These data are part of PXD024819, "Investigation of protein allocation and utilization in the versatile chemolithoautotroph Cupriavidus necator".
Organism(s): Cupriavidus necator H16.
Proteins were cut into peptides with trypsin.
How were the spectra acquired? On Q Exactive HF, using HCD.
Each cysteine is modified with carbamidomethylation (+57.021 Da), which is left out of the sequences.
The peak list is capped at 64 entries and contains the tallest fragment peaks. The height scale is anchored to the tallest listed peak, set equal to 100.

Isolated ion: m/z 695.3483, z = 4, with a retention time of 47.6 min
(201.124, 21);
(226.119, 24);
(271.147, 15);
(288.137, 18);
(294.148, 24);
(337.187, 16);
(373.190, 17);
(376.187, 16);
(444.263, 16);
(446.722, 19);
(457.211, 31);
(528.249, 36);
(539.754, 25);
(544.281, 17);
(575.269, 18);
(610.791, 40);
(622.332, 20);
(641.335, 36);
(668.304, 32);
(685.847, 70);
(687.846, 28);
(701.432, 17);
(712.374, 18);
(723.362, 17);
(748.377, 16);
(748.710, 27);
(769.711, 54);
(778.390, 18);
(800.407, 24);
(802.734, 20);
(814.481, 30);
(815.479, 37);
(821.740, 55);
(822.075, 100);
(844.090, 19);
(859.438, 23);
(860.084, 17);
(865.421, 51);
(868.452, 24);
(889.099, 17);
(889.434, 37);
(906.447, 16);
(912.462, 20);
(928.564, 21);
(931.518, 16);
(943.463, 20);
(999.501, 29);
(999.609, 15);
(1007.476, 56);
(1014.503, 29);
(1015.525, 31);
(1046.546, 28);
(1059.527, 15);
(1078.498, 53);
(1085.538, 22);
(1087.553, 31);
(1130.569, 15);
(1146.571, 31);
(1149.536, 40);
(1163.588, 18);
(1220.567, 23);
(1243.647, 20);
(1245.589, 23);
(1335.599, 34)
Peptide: LAMGVGALRQDAFLDAAADNHLAYM(ox)K (99%)
Modifications: oxidation on M25; Error: +0.4 ppm; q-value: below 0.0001; Order not shown by the fragments: G6-L14, A18-D19, M25-K26
Peak assignments: 288.137 [internal-MGV], 294.148 [y2], 373.190 [b4], 376.187 [internal-FLD], 446.722 [y7 2+], 457.211 [y3], 528.249 [y4], 539.754 [y9 2+], 575.269 [y10 2+], 610.791 [y11 2+], 641.335 [y5], 668.304 [y12 2+], 769.711 [y21 3+], 778.390 [y6], 802.734 [y22 3+], 821.740 [y23 3+], 822.075 [y23 3+ M+1], 865.421 [y24 3+], 889.099 [y25 3+], 889.434 [y25 3+ M+1], 943.463 [y8-CH4SO], 1014.503 [y9-CH4SO], 1078.498 [y9], 1085.538 [y10-CH4SO], 1149.536 [y10], 1220.567 [y11], 1335.599 [y12]